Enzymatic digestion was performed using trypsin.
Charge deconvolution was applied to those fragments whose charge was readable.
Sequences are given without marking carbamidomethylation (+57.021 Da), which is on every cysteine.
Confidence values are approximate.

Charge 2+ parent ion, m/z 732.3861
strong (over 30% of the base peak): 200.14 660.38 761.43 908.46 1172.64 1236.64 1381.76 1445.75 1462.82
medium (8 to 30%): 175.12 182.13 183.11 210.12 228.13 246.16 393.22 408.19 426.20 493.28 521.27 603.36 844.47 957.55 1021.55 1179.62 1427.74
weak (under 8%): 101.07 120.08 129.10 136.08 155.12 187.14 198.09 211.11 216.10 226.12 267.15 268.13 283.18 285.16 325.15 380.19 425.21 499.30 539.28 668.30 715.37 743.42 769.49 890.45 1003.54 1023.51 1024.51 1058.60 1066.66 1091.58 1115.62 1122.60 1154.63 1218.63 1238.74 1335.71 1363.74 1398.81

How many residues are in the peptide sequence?
The peptide has 14 residues.

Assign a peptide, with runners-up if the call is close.
#1 QVGGTIM[+15.9949]TGPLFAR - 99%

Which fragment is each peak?
175.12 y1, 246.16 y2, 393.22 y3, 603.36 y5, 660.38 y6, 761.43 y7, 908.46 y8, 1021.55 y9, 1122.60 y10, 1179.62 y11, 1236.64 y12, 1335.71 y13, 228.13 b2, 285.16 b3, 1218.63 b12, 743.42 y7-H2O, 844.47 y8-CH4SO, 890.45 y8-H2O, 957.55 y9-CH4SO, 1003.54 y9-H2O, 1058.60 y10-CH4SO, 1115.62 y11-CH4SO, 1172.64 y12-CH4SO, 210.12 b2-H2O, 211.11 b2-NH3, 267.15 b3-H2O, 268.13 b3-NH3, 325.15 b4-NH3, 425.21 b5-H2O, 426.20 b5-NH3, 539.28 b6-NH3, 1154.63 b12-CH4SO, 101.07 a1, 200.14 a2, 198.09 GGT-H2O internal, 216.10 GGT internal, 120.08 imm(F)

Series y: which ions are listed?
y1, y2, y3, y5, y6, y7, y8, y9, y10, y11, y12 and y13.